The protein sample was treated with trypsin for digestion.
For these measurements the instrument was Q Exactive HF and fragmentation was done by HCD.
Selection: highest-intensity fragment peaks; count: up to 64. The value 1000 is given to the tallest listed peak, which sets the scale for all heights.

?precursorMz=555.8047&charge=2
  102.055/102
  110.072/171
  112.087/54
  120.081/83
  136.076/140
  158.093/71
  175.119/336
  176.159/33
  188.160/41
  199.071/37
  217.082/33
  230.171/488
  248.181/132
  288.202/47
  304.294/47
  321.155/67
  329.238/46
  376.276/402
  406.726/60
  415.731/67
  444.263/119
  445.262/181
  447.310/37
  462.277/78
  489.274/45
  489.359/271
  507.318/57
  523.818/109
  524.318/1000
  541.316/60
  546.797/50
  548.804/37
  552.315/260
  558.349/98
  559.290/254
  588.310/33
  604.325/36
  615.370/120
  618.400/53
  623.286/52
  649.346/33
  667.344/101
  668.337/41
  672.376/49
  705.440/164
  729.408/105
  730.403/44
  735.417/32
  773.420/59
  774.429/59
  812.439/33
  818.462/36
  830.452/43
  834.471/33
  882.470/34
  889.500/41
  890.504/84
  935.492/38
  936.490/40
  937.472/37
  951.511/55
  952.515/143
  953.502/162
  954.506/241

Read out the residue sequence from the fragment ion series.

Precursor record: m/z 555.8047 | charge 2+ | neutral mass 1109.595 Da.

The y series goes from the C-terminus, and its starting value is water plus a proton (19.018):
y1 175.119: +156.101 = R
y 552.315: +377.196 = an open gap
y 667.344: +115.029 = tentatively D
Gap from the last y ion to MH+: 443.26 = a gap that could be D + V, after taking off the terminal +229.16

We read the b series from the N-terminus, starting from a proton (1.007):
b1 329.238: +328.231 = V with the terminal +229.16
b2 444.263: +115.025 = D
b3 559.290: +115.027 = tentatively D
b4 672.376: +113.086 = L/I
b5 773.420: +101.044 = T
b6 936.490: +163.070 = Y
Delta (MH+ - H2O - last b): 156.10 = R

Putting the steps together: [TMT6plex]-VD[gap 115.027]LTYR. This is not a full sequence. Any L could be I.

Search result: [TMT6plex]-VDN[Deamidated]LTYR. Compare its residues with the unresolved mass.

115.027 Da is N[Deamidated], whose residues add up to 115.027.
Whole peptide: calculated 1109.592 Da, measured 1109.595.

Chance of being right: 99%
Fragment matches:
  112.087 immonium R-NH3
  136.076 immonium Y
  158.093 y1-NH3
  175.119 y1
  230.171 intact tag
  321.155 y2-NH3
  329.238 b1
  444.263 b2
  546.797 p-H2O++
  552.315 y4
  559.290 b3
  667.344 y5
  672.376 b4
  773.420 b5
  774.429 b5 isotope
  936.490 b6